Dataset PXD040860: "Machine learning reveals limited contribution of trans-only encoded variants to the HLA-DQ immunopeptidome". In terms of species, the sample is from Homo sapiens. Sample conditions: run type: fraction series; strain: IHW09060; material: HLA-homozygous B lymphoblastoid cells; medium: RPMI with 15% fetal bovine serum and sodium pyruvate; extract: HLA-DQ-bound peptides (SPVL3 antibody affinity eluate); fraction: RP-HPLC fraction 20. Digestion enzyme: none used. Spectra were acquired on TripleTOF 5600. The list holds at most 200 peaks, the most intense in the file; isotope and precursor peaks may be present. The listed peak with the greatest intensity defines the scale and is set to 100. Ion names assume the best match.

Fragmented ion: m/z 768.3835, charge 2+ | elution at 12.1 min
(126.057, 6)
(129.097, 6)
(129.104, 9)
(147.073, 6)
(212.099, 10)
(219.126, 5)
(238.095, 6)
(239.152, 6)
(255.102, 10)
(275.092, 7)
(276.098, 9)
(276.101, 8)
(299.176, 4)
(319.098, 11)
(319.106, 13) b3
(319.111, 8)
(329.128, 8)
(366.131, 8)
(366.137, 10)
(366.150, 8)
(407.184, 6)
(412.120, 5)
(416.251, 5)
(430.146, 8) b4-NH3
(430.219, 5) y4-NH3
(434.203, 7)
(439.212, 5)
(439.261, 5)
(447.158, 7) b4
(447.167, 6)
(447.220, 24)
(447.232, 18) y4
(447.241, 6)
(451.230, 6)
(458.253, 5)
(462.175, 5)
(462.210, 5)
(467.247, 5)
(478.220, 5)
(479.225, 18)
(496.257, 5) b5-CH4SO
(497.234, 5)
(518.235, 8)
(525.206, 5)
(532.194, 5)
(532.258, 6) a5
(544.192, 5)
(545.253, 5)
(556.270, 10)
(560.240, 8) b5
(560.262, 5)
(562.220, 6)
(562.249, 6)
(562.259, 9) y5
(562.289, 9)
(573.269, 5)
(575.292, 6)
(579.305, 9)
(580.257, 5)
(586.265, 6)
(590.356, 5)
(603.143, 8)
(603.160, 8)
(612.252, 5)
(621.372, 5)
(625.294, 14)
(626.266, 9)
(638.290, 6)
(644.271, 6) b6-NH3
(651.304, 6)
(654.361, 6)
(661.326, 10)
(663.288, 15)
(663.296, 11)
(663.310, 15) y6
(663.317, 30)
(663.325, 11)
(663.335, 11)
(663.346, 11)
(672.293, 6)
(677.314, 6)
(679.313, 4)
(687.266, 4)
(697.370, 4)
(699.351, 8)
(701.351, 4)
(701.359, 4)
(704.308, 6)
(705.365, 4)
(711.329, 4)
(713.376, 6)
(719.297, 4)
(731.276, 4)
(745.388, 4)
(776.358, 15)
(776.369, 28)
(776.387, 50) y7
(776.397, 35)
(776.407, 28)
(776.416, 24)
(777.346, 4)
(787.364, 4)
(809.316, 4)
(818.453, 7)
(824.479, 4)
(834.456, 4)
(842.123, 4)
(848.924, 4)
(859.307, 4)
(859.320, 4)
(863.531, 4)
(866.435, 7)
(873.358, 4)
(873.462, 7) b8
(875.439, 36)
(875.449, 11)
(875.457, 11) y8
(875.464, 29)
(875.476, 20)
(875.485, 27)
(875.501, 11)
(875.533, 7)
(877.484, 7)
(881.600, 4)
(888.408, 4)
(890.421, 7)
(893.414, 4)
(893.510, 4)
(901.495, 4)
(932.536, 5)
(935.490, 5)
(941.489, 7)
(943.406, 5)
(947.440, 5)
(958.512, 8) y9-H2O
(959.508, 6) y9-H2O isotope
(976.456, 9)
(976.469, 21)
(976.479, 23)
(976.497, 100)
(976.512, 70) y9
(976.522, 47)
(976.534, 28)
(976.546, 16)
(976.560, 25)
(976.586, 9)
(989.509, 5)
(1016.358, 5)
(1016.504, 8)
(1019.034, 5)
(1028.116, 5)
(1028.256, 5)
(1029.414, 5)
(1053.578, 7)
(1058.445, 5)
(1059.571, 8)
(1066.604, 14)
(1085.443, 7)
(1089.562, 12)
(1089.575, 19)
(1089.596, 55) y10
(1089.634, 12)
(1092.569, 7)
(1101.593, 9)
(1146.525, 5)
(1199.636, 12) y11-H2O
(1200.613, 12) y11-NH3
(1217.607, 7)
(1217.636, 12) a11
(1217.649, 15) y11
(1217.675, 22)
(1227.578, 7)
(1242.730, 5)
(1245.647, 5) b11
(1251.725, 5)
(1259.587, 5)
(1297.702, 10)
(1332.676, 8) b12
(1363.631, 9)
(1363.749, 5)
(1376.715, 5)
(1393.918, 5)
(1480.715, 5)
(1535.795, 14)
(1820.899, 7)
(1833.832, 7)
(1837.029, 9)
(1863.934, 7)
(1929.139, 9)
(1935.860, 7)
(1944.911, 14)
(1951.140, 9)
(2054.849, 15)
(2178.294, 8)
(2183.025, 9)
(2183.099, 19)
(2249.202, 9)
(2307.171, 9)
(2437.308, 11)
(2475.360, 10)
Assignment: GNM[+15.9949]QLTVLTDRSQG
Confidence in the match: very strong
Modified residues: oxidation on M3
Chemical formula: C61H106N20O24S
Precursor mass error: +7.5 ppm
Explained intensity: 18%
Protein: Lysosomal alpha-mannosidase (MAN2B1, O00754)
Protein positions: 787-800
Organism: Homo sapiens
Order not shown by the fragments: G1-M3, Q13-G14